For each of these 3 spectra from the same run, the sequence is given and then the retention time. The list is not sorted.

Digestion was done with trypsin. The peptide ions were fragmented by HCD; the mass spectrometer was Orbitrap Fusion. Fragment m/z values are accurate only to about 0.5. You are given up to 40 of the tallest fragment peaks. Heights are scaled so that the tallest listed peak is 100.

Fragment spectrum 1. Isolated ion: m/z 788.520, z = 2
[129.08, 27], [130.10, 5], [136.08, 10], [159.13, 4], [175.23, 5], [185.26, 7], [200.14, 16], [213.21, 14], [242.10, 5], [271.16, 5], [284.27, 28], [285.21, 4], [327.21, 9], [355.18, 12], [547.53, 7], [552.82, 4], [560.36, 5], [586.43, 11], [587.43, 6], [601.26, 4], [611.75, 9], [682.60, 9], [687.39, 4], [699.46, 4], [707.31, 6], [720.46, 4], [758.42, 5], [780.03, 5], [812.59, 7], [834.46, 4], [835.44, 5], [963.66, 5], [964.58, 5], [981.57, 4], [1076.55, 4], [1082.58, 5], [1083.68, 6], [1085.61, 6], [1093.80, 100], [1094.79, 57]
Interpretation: VLAAKPAIIALQIVR
Conf.: 0.99
Annotation:
[129.08, 27] [unknown], [130.10, 5] [unknown], [136.08, 10] [unknown], [159.13, 4] [unknown], [175.23, 5] [y1], [185.26, 7] [a2], [200.14, 16] [unknown], [213.21, 14] [b2], [242.10, 5] [unknown], [271.16, 5] [unknown], [284.27, 28] [b3], [285.21, 4] [unknown], [327.21, 9] [a4], [355.18, 12] [b4], [547.53, 7] [y10 2+], [552.82, 4] [unknown], [560.36, 5] [unknown], [586.43, 11] [b12-H2O 2+], [587.43, 6] [unknown], [601.26, 4] [unknown], [611.75, 9] [y11 2+], [682.60, 9] [y13 2+], [687.39, 4] [unknown], [699.46, 4] [y6], [707.31, 6] [unknown], [720.46, 4] [unknown], [758.42, 5] [unknown], [780.03, 5] [unknown], [812.59, 7] [y7], [834.46, 4] [unknown], [835.44, 5] [unknown], [963.66, 5] [unknown], [964.58, 5] [unknown], [981.57, 4] [unknown], [1076.55, 4] [unknown], [1082.58, 5] [unknown], [1083.68, 6] [unknown], [1085.61, 6] [unknown], [1093.80, 100] [y10], [1094.79, 57] [y10 M+1]
Retention time: 84.4 min

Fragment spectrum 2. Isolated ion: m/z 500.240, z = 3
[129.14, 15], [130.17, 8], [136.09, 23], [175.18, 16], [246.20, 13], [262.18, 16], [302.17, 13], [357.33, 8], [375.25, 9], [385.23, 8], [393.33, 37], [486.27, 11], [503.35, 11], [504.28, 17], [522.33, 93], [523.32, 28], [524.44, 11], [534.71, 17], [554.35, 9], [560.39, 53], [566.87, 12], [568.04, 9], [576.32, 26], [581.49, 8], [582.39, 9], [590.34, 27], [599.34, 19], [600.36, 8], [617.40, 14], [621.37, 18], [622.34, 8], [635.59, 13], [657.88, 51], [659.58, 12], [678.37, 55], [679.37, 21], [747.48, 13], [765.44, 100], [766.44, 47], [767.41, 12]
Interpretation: LGMMTTVSGVEMSR
Conf.: 0.99
Annotation:
[129.14, 15] [unknown], [130.17, 8] [unknown], [136.09, 23] [unknown], [175.18, 16] [y1], [246.20, 13] [unknown], [262.18, 16] [y2], [302.17, 13] [b3], [357.33, 8] [unknown], [375.25, 9] [y3-H2O], [385.23, 8] [unknown], [393.33, 37] [y3], [486.27, 11] [unknown], [503.35, 11] [unknown], [504.28, 17] [y4-H2O], [522.33, 93] [y4], [523.32, 28] [y4 M+1], [524.44, 11] [unknown], [534.71, 17] [unknown], [554.35, 9] [unknown], [560.39, 53] [unknown], [566.87, 12] [unknown], [568.04, 9] [unknown], [576.32, 26] [unknown], [581.49, 8] [unknown], [582.39, 9] [unknown], [590.34, 27] [unknown], [599.34, 19] [y11 2+], [600.36, 8] [unknown], [617.40, 14] [b6-H2O], [621.37, 18] [y5], [622.34, 8] [y5 M+1], [635.59, 13] [unknown], [657.88, 51] [unknown], [659.58, 12] [unknown], [678.37, 55] [y6], [679.37, 21] [y6 M+1], [747.48, 13] [unknown], [765.44, 100] [y7], [766.44, 47] [y7 M+1], [767.41, 12] [unknown]
Retention time: 73.5 min

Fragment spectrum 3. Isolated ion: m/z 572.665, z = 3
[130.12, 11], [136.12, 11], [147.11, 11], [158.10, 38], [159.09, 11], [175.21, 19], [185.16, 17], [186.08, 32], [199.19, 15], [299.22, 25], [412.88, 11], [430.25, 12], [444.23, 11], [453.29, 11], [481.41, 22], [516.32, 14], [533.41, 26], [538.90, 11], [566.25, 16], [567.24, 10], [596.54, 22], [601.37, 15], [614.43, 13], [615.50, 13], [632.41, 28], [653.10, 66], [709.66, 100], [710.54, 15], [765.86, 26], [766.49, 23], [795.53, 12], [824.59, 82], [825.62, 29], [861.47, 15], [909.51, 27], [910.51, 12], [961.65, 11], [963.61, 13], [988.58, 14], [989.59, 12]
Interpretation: NAIIIDDHPLAIAAIR
Conf.: 0.99
Annotation:
[130.12, 11] [unknown], [136.12, 11] [unknown], [147.11, 11] [unknown], [158.10, 38] [a2], [159.09, 11] [unknown], [175.21, 19] [y1], [185.16, 17] [unknown], [186.08, 32] [b2], [199.19, 15] [unknown], [299.22, 25] [b3], [412.88, 11] [y8 2+], [430.25, 12] [y4], [444.23, 11] [unknown], [453.29, 11] [unknown], [481.41, 22] [y9 2+], [516.32, 14] [unknown], [533.41, 26] [unknown], [538.90, 11] [y10 2+], [566.25, 16] [unknown], [567.24, 10] [unknown], [596.54, 22] [y11 2+], [601.37, 15] [unknown], [614.43, 13] [y6], [615.50, 13] [unknown], [632.41, 28] [unknown], [653.10, 66] [y12 2+], [709.66, 100] [y13 2+], [710.54, 15] [unknown], [765.86, 26] [y14 2+], [766.49, 23] [unknown], [795.53, 12] [unknown], [824.59, 82] [y8], [825.62, 29] [y8 M+1], [861.47, 15] [unknown], [909.51, 27] [unknown], [910.51, 12] [unknown], [961.65, 11] [y9], [963.61, 13] [unknown], [988.58, 14] [unknown], [989.59, 12] [unknown]
Retention time: 85.2 min